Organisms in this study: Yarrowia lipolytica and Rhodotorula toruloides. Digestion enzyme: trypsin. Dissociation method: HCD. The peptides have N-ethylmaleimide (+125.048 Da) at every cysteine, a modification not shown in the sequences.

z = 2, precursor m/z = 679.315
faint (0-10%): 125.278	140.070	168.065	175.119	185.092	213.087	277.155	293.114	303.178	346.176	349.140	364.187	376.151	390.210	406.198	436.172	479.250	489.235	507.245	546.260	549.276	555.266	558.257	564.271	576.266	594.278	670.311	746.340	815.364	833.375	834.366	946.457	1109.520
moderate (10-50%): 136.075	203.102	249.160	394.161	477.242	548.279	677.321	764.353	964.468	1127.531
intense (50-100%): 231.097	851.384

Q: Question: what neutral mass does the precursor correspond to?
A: The expression (m/z − 1.00728) × 2 evaluates to 1356.615 Da.

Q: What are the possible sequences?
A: TEYLSSEASSQR (0.99)

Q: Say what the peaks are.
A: {"y1": 175.119, "y2": 303.178, "y3": 390.210, "y4": 477.242, "y5": 548.279, "y6": 677.321, "y7": 764.353, "y8": 851.384, "y9": 964.468, "y10": 1127.531, "y10++": 564.271, "b2": 231.097, "b3": 394.161, "b4": 507.245, "b5": 594.278, "y7-H2O": 746.340, "y8-H2O": 833.375, "y8-NH3": 834.366, "y9-H2O": 946.457, "y10-H2O": 1109.520, "y10-H2O++": 555.266, "b2-H2O": 213.087, "b3-H2O": 376.151, "b4-H2O": 489.235, "b5-H2O": 576.266, "a2": 203.102, "a4": 479.250, "precursor-H2O++": 670.311, "internal-YL-CO": 249.160, "internal-YL": 277.155, "internal-EY": 293.114, "internal-YLS-H2O": 346.176, "internal-YLS": 364.187, "internal-EYL": 406.198, "imm Y": 136.075}